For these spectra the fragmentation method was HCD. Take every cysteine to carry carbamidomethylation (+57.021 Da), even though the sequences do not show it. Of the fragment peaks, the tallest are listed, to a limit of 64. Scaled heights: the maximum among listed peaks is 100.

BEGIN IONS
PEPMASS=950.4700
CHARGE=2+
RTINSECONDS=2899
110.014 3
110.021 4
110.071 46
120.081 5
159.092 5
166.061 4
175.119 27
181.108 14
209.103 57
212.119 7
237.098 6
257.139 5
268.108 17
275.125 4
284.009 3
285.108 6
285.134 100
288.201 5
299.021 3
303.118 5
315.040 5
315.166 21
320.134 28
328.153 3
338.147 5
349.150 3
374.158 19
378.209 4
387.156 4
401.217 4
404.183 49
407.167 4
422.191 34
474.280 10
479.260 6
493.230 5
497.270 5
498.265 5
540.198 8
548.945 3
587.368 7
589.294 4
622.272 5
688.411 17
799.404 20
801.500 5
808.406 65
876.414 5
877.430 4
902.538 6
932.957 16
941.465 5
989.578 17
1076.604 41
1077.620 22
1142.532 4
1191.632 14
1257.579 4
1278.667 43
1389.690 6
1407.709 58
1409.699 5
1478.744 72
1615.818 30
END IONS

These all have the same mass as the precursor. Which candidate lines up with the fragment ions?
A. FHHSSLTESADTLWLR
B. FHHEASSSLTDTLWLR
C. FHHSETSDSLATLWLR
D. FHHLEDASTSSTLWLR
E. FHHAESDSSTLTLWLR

Option E.

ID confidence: 99%
Identified fragments: 175.119 [y1]; 288.201 [y2]; 474.280 [y3]; 587.368 [y4]; 688.411 [y5]; 801.500 [y6]; 902.538 [y7]; 989.578 [y8]; 1076.604 [y9]; 1191.632 [y10]; 1278.667 [y11]; 1407.709 [y12]; 1478.744 [y13]; 1615.818 [y14]; 808.406 [y14++]; 285.134 [b2]; 422.191 [b3]; 493.230 [b4]; 622.272 [b5]; 1389.690 [y12-H2O]; 799.404 [y14-H2O++]; 404.183 [b3-H2O]; 257.139 [a2]; 941.465 [p-H2O++]; 181.108 [int. HA-CO]; 209.103 [int. HA]; 275.125 [int. HH]; 320.134 [int. HAE-H2O]; 338.147 [int. HAE]; 401.217 [int. TLW]; 110.071 [Imm-H]; 120.081 [Imm-F]; 159.092 [Imm-W]